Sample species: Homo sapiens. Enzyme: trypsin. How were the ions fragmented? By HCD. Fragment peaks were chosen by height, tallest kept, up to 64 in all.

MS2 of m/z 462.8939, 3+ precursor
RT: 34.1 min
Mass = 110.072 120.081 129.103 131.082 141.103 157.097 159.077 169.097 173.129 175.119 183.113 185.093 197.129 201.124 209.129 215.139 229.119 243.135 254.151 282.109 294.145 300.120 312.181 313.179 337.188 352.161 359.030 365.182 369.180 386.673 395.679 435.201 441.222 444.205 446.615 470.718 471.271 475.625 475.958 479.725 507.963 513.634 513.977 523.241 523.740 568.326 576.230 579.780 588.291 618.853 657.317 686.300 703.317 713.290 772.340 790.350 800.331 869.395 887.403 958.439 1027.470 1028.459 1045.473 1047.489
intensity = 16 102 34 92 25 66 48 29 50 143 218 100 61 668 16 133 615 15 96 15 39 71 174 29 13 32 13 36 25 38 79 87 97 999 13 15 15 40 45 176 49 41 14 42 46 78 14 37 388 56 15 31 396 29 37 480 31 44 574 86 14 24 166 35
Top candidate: VEISAPSN(+0.98)FEHR (prob. 99%)
PTMs: deamidation on N8
Formula: C60H91N17O21
Theoretical neutral mass: 1385.6575 Da
Bonds covered: 10 of 11
Organism: Homo sapiens
Precursor neutral mass: 1385.660 Da
Ion assignments: 175.119 y1, 312.181 y2, 441.222 y3, 588.291 y4, 703.317 y5, 352.161 y5^2, 790.350 y6, 395.679 y6^2, 887.403 y7, 444.205 y7^2, 958.439 y8, 479.725 y8^2, 1045.473 y9, 523.241 y9^2, 579.780 y10^2, 229.119 b2, 772.340 y6-H2O, 386.673 y6-H2O^2, 869.395 y7-H2O, 435.201 y7-H2O^2, 470.718 y8-H2O^2, 1027.470 y9-H2O, 201.124 a2, 131.082 SA-CO internal, 141.103 AP-CO internal, 157.097 PS-CO internal, 159.077 SA internal, 169.097 AP internal, 185.093 PS internal, 215.139 EI-CO internal, 243.135 EI internal, 282.109 PSN(+0.98)-H2O internal, 300.120 PSN(+0.98) internal, 576.230 PSN(+0.98)FE internal, 713.290 PSN(+0.98)FEH internal, 110.072 imm H, 120.081 imm F, 523.740 y9^2 iso1